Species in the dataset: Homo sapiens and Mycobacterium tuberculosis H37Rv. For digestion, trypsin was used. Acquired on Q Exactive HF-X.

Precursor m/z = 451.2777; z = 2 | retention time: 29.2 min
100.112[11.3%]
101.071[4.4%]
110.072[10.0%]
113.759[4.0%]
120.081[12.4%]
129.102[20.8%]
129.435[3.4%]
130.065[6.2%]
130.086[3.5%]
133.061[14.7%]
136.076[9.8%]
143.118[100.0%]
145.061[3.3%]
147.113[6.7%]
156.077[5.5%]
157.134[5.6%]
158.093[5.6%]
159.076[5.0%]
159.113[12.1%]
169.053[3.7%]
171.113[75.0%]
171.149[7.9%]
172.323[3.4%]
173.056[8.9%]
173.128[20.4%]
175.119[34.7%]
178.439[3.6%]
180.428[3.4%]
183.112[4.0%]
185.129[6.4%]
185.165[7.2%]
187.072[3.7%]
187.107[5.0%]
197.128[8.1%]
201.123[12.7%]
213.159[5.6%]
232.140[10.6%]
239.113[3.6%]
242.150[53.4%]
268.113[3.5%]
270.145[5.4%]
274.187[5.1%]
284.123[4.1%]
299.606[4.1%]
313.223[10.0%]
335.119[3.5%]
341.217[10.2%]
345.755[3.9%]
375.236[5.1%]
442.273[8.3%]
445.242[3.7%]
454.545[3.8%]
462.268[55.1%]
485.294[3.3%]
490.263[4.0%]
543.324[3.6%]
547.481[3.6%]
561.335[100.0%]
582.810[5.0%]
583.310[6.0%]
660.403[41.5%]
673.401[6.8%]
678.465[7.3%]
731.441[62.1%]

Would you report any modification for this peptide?
No, none to report.

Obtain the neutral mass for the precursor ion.
First m/z − 1.00728, then × 2: 900.541 Da.

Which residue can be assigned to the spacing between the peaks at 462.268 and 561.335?
Spacing 99.067 -> valine (V), residue mass 99.068.

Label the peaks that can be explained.
y1 +R = 175.12; y2 +V = 274.19; y3 +T = 375.24; y4 +S = 462.27; y5 +V = 561.34; y6 +V = 660.40; y7 +A = 731.44; b2 +GL = 171.11; b3 +A = 242.15; b4 +V = 341.22; y1-NH3 = 158.09; y4-NH3 = 445.24; y5-H2O = 543.32; a2 = 143.12; a4 = 313.22; precursor-H2O++ = 442.27; internal LA-CO = 157.13; internal VS-CO = 159.11; internal TV-CO = 173.13; internal TV-H2O = 183.11; internal LA = 185.13; internal VS = 187.11; internal TV = 201.12

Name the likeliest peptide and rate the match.
GLAVVSTVR, 99%

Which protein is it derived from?
Conserved protein (Rv1875, O07754, Mycobacterium tuberculosis), residues 16 to 24.

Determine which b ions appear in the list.
b2, b3 and b4.

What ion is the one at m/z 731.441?
The peak at m/z 731.441 is assigned to y7, which represents the last 7 residues (AVVSTVR), charge 1+.